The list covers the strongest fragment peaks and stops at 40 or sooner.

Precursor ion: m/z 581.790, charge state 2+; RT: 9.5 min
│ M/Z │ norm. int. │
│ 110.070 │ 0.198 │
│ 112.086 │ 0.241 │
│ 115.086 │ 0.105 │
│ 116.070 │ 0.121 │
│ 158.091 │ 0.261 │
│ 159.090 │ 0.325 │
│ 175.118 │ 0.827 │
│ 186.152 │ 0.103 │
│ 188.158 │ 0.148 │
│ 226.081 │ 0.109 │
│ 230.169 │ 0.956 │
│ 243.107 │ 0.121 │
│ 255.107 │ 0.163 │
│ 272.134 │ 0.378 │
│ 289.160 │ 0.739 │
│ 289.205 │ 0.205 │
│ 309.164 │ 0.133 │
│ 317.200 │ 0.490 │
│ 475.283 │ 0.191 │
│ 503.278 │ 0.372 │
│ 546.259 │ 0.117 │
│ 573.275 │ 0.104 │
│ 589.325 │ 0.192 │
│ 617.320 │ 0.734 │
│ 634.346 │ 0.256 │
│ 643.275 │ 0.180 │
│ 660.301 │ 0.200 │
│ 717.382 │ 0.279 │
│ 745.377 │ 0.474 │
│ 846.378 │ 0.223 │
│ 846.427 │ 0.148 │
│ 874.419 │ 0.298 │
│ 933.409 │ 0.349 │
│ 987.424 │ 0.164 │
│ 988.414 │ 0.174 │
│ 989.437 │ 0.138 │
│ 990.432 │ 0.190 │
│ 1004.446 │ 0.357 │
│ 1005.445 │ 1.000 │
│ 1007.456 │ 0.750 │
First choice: (tmt)-SWNQENR
Confidence: 99%
Modifications: a TMT 6/10/11-plex tag on the N-terminus; Theoretical neutral mass: 1161.5730 Da; Share of listed intensity explained: 64%; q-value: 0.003; Termini: one end was not made by the enzyme; Residues whose order the peaks leave open: none
Ion assignments: 175.118 is y1; 289.160 is y2; 546.259 is y4; 660.301 is y5; 846.378 is y6; 317.200 is b1; 503.278 is b2; 617.320 is b3; 745.377 is b4; 874.419 is b5; 158.091 is y1-NH3; 272.134 is y2-NH3; 643.275 is y5-NH3; 289.205 is a1; 475.283 is a2; 589.325 is a3; 717.382 is a4; 846.427 is a5; 573.275 is precursor-NH3^2; 243.107 is int NQ; 112.086 is immonium R-NH3; 159.090 is immonium W; 230.169 is cleaved tag

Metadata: Proteins were proteolysed with trypsin. The fragmentation method was HCD.